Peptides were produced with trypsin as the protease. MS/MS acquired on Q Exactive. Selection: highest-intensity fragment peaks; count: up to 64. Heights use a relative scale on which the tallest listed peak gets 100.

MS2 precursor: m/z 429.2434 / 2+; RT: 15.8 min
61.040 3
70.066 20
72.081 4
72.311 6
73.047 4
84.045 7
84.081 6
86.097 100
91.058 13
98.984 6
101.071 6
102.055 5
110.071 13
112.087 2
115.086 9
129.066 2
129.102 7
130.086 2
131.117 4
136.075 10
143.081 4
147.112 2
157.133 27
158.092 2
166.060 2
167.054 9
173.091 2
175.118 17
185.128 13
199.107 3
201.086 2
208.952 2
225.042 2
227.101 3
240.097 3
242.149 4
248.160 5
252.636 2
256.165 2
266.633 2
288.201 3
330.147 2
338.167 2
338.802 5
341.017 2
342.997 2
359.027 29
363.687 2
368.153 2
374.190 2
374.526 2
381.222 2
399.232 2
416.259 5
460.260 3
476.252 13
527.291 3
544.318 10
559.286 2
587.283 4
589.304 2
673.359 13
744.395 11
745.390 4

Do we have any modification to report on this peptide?
Negative.

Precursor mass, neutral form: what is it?
From (m/z − 1.00728) × 2 we get 856.472 Da.

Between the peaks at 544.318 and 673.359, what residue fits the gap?
For a gap of 129.041, the match is glutamate (E), with residue mass 129.043.

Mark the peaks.
175.118 = y1, 288.201 = y2, 416.259 = y3, 544.318 = y4, 673.359 = y5, 744.395 = y6, 185.128 = b2, 158.092 = y1-17, 399.232 = y3-17, 527.291 = y4-17, 157.133 = a2, 173.091 = int. AE-28, 201.086 = int. AE, 242.149 = int. QL, 84.045 = Imm-E-18, 86.097 = Imm-L/I, 101.071 = Imm-Q, 102.055 = Imm-E, 112.087 = Imm-R-17

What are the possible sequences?
LAEQQLR
Confidence in the match: firm